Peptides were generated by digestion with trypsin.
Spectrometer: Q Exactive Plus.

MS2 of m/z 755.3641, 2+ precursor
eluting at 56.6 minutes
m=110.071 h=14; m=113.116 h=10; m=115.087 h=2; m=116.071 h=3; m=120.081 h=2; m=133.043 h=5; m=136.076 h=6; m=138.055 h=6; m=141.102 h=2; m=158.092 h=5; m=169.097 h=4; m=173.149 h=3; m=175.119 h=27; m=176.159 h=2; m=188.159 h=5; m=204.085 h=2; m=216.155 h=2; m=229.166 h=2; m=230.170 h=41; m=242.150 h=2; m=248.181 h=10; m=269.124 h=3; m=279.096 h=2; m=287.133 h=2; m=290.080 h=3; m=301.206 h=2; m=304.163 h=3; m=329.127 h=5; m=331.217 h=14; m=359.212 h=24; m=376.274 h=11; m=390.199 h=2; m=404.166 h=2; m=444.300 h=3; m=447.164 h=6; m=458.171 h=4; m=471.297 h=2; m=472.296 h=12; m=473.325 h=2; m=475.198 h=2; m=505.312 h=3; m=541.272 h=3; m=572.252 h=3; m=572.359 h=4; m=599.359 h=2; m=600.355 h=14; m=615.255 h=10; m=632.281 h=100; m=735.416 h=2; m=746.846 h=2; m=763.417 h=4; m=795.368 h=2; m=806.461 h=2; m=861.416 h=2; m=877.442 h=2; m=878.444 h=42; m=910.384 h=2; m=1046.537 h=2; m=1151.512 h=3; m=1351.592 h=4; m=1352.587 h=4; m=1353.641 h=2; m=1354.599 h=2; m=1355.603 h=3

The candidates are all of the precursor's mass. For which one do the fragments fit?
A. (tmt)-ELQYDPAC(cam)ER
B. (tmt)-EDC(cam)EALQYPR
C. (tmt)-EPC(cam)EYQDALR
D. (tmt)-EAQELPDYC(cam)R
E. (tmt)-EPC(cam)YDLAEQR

Answer: A, (tmt)-ELQYDPAC(cam)ER. b and y ions matched: 10 for A, 3 for B, 3 for C, 3 for D and 3 for E.

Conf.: 0.99
Fragment assignments: 133.043 immonium C(cam); 136.076 immonium Y; 141.102 PA-28 internal; 158.092 y1-17; 169.097 PA internal; 175.119 y1; 230.170 whole tag; 242.150 LQ internal; 279.096 YD internal; 287.133 y2-17; 290.080 C(cam)E internal; 304.163 y2; 329.127 PAC(cam) internal; 331.217 a1; 359.212 b1; 444.300 a2; 447.164 y3-17; 458.171 PAC(cam)E internal; 472.296 b2; 572.359 a3; 600.355 b3; 615.255 y5-17; 632.281 y5; 746.846 precursor-17^2+; 763.417 b4; 861.416 b5-17; 878.444 b5; 1046.537 b7; 1151.512 y9